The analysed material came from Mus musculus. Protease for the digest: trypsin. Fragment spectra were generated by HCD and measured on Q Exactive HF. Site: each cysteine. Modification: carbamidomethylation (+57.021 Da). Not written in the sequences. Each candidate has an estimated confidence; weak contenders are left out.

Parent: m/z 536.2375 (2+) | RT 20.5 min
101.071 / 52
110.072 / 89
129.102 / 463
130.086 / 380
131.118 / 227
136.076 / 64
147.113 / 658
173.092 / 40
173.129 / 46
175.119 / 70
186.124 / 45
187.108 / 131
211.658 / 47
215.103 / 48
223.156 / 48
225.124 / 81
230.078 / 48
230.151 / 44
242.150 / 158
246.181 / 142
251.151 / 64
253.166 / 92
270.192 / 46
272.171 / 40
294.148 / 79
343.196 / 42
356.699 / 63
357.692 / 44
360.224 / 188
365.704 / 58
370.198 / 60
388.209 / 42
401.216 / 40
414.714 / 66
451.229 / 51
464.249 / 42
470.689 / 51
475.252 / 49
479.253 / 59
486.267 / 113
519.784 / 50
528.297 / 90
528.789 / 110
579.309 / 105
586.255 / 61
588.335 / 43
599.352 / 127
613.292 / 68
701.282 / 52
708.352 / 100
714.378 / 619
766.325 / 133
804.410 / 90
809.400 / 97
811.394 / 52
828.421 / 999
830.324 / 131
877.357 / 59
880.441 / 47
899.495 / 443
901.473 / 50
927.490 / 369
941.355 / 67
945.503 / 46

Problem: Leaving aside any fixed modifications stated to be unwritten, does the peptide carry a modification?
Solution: Yes, this peptide has oxidation on M7.

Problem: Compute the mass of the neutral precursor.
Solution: Mass (neutral) 1070.460 Da, computed as (m/z − 1.00728) × 2.

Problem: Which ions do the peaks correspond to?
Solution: 147.113 [y1 +K] | 294.148 [y2 +M(+15.99)] | 586.255 [y4 +YE] | 701.282 [y5 +D] | 830.324 [y6 +E] | 242.150 [b2 +LQ] | 129.102 [y1-H2O] | 130.086 [y1-NH3] | 230.151 [y2-CH4SO] | 766.325 [y6-CH4SO] | 941.355 [y7-NH3] | 470.689 [y7-H2O^2] | 225.124 [b2-NH3] | 343.196 [a3] | 101.071 [imm(Q)] | 136.076 [imm(Y)]

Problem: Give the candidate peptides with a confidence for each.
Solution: LQEDYEM(+15.99)K
Confidence: 99%
Other contenders: -